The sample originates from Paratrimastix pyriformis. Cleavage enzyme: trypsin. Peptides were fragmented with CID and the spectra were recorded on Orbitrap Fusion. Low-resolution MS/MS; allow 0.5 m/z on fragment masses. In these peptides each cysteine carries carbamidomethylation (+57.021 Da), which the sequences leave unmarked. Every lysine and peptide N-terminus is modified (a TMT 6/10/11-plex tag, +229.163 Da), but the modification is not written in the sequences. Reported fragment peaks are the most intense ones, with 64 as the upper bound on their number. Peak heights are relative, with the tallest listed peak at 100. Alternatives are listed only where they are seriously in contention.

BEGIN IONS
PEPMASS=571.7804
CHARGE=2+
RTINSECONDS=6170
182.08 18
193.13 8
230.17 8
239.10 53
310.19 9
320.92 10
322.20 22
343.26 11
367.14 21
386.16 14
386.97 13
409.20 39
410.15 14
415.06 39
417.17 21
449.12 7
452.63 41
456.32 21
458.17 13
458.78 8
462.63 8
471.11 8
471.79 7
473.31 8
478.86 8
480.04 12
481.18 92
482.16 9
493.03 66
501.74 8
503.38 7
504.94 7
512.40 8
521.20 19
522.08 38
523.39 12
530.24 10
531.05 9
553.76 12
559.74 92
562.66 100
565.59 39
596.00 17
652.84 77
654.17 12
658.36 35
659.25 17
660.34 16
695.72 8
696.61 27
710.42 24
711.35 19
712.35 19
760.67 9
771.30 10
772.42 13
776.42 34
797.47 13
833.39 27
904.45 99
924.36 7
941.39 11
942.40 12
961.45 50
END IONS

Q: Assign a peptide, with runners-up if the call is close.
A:
#1 ICCLGAGY (99%)

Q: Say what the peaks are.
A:
ion	m/z
y(1)	182.08
y(2)	239.10
y(3)	310.19
b(1)	343.26
y(4)	367.14
b(2)	503.38
parent-H2O++	562.66
b(4)	776.42
b(5)	833.39
b(6)	904.45
b(7)	961.45

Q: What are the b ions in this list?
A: b1, b2, b4, b5, b6 and b7.